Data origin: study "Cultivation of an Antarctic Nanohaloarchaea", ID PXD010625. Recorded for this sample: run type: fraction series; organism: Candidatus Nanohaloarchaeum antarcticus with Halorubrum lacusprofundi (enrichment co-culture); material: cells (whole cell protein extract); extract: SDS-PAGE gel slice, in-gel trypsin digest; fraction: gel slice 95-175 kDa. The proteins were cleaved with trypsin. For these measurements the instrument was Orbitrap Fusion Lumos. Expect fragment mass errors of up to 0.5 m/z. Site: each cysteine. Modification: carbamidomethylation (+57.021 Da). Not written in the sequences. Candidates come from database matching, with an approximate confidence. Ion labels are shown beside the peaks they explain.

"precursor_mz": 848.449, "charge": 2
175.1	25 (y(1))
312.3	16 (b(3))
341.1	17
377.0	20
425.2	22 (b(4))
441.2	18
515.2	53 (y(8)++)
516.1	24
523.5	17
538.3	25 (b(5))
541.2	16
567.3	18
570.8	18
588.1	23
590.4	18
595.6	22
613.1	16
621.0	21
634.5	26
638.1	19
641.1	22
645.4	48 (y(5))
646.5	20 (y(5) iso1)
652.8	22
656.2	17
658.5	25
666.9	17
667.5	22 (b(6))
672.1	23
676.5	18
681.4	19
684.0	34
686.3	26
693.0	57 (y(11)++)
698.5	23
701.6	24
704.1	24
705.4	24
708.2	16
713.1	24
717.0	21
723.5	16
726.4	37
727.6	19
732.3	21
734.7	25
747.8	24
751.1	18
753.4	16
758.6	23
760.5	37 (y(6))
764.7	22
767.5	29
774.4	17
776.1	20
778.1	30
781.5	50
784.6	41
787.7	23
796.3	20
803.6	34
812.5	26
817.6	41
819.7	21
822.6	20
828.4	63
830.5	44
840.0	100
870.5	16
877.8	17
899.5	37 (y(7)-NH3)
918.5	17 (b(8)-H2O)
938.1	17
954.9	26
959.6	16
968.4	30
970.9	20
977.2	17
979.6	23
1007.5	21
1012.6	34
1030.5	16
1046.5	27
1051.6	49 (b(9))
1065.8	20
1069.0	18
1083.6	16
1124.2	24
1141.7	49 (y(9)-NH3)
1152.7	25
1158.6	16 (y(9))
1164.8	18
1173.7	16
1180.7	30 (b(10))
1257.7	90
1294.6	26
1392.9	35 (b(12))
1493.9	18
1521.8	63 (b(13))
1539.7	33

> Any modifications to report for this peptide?
Yes. What should be reported: cyclisation to pyroglutamate on the N-terminus.

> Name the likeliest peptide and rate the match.
[Gln->pyro-Glu]-QAELLEIRDELVER (99%)

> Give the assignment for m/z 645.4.
It is y(5) at m/z 645.4: the last 5 residues (ELVER), charge 1+.

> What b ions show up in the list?
b3, b4, b5, b6, b9, b10, b12 and b13.

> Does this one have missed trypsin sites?
1 missed, following R8.

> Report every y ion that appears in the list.
y1, y5, y6, y8, y9 and y11.